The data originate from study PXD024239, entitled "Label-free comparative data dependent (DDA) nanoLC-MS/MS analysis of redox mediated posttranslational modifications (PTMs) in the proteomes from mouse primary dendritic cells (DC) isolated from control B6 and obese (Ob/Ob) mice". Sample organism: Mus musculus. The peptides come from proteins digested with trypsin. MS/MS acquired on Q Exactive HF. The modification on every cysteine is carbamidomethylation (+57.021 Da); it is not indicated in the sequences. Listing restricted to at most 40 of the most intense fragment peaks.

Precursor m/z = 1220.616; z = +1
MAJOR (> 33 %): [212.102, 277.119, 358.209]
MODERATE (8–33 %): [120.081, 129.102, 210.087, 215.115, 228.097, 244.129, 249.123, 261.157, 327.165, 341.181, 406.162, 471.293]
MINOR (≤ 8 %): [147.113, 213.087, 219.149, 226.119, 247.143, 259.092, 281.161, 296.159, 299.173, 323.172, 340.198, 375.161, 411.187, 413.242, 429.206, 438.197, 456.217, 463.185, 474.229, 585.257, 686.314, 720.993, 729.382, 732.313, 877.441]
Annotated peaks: 147.113 -> y1 +K, 261.157 -> y2 +N, 358.209 -> y3 +P, 471.293 -> y4 +L, 729.382 -> y6 +EE, 129.102 -> y1-H2O, 340.198 -> y3-H2O, 406.162 -> int(FEE), 120.081 -> Imm-F
Peptide candidates: {"GSTVFEELPNK": "99%"}
Mods: none
Share of listed intensity explained: 40%
Protein match: Lactotransferrin (Ltf, P08071)
Residues: 229-239
Species: Mus musculus
Precursor neutral mass: 1219.609 Da